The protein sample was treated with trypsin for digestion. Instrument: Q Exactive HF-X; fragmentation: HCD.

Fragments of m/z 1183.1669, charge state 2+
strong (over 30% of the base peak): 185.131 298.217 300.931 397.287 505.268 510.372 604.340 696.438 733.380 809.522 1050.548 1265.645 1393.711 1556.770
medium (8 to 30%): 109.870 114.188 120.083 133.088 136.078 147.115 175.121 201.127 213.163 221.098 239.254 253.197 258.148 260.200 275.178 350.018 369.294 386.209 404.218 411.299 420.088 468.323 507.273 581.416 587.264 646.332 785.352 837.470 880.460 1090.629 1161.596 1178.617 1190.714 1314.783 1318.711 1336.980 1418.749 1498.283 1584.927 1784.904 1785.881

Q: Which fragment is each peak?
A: 120.083: Imm-F, 136.078: Imm-Y, 147.115: y1, 185.131: b2, 201.127: VT internal, 213.163: LV internal, 258.148: y2-NH3, 275.178: y2, 298.217: b3, 386.209: y3-H2O, 397.287: b4, 404.218: y3, 505.268: y4, 510.372: b5, 581.416: b6, 604.340: y5, 696.438: b7, 733.380: y6, 809.522: b8, 880.460: y7, 1050.548: y9, 1161.596: y10-NH3, 1178.617: y10, 1265.645: y11, 1393.711: y12, 1556.770: y13, 1784.904: y15

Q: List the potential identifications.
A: ALLVLADLYQSQGLFEVTEQK (highly likely)

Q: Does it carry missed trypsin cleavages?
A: None were missed.